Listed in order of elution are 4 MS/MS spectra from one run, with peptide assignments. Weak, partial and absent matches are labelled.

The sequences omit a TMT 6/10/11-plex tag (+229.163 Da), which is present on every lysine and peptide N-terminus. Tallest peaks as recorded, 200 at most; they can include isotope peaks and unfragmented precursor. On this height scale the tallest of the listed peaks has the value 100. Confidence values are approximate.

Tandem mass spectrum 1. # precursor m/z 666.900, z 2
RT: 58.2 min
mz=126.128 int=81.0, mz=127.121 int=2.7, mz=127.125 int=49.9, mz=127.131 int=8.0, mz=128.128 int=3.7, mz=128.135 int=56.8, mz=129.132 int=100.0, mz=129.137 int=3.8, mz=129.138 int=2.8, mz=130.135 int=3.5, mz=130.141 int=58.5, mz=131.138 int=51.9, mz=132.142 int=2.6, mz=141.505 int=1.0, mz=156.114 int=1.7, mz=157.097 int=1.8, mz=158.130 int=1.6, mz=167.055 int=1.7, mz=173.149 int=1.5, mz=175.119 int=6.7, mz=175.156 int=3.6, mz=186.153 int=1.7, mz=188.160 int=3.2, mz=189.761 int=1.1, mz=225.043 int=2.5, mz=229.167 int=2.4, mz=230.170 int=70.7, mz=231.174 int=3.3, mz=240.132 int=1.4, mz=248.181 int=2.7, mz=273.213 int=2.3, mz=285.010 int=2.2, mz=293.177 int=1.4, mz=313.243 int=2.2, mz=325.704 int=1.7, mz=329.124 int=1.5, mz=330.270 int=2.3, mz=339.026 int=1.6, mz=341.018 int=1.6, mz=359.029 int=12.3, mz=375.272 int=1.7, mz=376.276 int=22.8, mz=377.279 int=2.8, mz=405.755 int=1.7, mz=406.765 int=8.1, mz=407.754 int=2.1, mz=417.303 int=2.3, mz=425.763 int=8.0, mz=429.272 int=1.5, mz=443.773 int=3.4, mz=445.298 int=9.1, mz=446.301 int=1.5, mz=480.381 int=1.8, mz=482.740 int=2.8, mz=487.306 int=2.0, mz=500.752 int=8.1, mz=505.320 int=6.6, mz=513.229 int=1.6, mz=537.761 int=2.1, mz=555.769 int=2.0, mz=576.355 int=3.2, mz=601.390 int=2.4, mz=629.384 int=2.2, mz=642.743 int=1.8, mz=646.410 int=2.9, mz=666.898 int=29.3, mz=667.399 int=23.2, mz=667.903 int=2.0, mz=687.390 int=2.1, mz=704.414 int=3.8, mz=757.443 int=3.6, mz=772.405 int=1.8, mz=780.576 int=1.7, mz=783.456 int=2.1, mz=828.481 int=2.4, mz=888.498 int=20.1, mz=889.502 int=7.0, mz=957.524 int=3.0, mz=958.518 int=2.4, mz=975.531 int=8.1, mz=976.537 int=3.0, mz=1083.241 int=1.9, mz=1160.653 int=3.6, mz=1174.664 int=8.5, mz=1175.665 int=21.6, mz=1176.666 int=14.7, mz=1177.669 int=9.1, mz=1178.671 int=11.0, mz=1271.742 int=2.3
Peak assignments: [(126.128, "tag reporter"), (127.121, "tag reporter"), (127.125, "tag reporter"), (127.131, "tag reporter"), (128.128, "tag reporter"), (128.135, "tag reporter"), (129.132, "tag reporter"), (129.137, "tag reporter"), (129.138, "tag reporter"), (130.135, "tag reporter"), (130.141, "tag reporter"), (131.138, "tag reporter"), (132.142, "tag reporter M+1"), (230.170, "tag ion"), (231.174, "tag ion M+1"), (376.276, "y1"), (377.279, "y1 M+1"), (487.306, "y2-H2O"), (505.320, "y2"), (576.355, "y3"), (666.898, "precursor^2+"), (667.399, "precursor^2+ M+1"), (667.903, "precursor^2+ M+2"), (757.443, "b4"), (828.481, "b5"), (957.524, "b6")]
Plausible peptides: {"LEERAEK": "30%", "REEIAEK": "20%", "SLGGAAAAEK": "10%"}
Different peptides fit this precursor.

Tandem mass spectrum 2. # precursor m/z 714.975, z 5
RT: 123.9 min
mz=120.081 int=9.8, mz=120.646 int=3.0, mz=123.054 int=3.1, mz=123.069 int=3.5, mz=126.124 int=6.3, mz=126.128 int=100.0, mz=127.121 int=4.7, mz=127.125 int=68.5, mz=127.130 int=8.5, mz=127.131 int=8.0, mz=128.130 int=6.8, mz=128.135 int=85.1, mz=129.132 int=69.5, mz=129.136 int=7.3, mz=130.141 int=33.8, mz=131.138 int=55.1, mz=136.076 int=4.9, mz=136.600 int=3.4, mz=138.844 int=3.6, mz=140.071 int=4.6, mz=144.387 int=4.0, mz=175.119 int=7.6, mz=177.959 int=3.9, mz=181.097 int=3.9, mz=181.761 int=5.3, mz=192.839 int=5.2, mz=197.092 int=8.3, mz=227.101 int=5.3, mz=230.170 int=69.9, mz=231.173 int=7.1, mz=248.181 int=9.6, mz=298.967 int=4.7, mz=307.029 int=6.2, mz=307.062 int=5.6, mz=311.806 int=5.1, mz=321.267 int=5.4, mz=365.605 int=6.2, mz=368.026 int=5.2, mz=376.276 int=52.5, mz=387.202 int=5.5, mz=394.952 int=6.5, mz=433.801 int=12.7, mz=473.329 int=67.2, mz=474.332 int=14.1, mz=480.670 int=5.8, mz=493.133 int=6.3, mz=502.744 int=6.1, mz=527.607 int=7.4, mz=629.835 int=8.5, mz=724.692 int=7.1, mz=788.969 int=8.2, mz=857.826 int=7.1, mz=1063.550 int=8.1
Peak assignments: no ion series assigned
Plausible peptides: unknown

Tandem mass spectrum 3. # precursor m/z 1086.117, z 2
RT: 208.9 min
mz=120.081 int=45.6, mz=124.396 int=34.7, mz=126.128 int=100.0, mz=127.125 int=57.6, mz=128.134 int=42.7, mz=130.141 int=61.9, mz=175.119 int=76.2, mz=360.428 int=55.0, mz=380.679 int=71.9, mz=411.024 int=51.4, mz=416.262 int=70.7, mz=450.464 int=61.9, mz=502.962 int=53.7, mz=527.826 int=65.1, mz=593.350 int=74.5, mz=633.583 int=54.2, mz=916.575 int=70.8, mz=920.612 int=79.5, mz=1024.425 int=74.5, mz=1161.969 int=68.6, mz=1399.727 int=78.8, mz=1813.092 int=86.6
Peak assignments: no ion series assigned
Plausible peptides: none found

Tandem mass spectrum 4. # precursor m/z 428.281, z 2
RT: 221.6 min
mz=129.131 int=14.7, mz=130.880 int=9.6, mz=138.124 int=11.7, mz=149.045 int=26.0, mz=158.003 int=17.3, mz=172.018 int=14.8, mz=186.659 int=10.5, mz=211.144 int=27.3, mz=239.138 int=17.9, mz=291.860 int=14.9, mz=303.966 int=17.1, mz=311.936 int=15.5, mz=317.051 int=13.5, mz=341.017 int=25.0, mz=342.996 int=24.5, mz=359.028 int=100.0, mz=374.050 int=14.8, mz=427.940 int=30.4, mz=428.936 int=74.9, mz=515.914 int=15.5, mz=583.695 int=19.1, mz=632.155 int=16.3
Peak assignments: no ion series assigned
Plausible peptides: unassigned

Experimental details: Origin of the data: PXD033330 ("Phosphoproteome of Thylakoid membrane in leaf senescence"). organism=Arabidopsis thaliana. The study asks how the thylakoid kinase STN7 affects leaf senescence in Arabidopsis. Thylakoid membrane proteomes and phosphoproteomes from wild type and stn7 mutant leaves across senescence were compared using 6-plex TMT labelling, with all conditions mixed in each run. Thylakoid membrane proteins digested, TMT 6-plex labelled, mid-pH RPLC fractionated (24 concatenated fractions, 12 combined for Fe3+-NTA IMAC phosphopeptide enrichment); nanoLC (100 cm C18, 240 min gradient) Q Exactive HCD data-dependent acquisition. Recorded for this sample: material: leaf thylakoid membrane; extract: phosphopeptides (Fe3+-NTA IMAC enrichment); fraction: 03. Protease: trypsin. Data acquired on Q Exactive.